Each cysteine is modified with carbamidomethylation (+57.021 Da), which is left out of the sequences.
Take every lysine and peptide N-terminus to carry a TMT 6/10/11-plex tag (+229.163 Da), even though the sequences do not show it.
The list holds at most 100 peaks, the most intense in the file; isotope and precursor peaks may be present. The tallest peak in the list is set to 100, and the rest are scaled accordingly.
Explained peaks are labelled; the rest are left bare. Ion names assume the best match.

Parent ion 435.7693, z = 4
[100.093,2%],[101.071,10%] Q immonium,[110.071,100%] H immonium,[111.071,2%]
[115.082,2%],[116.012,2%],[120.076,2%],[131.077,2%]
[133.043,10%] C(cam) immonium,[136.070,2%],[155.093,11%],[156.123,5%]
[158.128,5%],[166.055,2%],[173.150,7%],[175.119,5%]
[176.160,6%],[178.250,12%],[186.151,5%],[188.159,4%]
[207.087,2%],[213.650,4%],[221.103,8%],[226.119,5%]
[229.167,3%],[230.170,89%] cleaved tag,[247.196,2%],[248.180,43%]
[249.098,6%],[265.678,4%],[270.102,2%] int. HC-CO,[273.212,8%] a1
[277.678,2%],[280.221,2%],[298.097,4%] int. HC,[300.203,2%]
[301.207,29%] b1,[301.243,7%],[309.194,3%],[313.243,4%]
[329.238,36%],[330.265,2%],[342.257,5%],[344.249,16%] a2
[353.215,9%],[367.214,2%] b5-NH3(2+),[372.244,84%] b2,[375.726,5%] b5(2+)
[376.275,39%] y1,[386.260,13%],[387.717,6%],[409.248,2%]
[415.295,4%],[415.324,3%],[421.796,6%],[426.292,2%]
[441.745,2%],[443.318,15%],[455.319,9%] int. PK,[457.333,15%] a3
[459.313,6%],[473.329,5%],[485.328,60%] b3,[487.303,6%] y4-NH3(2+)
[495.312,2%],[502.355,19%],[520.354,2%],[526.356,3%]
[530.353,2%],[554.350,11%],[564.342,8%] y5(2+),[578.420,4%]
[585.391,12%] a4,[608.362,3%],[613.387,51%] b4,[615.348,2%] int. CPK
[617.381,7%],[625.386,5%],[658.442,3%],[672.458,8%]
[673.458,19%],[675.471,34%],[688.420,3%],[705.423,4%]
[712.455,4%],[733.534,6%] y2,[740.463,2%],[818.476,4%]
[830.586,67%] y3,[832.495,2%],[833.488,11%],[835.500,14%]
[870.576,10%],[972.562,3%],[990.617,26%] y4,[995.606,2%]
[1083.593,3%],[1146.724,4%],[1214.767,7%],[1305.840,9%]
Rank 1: AALQHCPKK
Match probability: 0.99
Chemical formula: C69[13C]12H137N18[15N]3O18S | Mass error: -0.2 ppm | Share of listed intensity explained: 57% | Bond coverage: 8 of 8 | Taxon: Homo sapiens | Neutral mass: 1739.048 Da | Order not shown by the fragments: none

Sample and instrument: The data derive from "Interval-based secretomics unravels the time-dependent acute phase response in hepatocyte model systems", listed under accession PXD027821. The sample derives from Homo sapiens. The digest was prepared with trypsin. Tandem mass spectra were obtained on Q Exactive.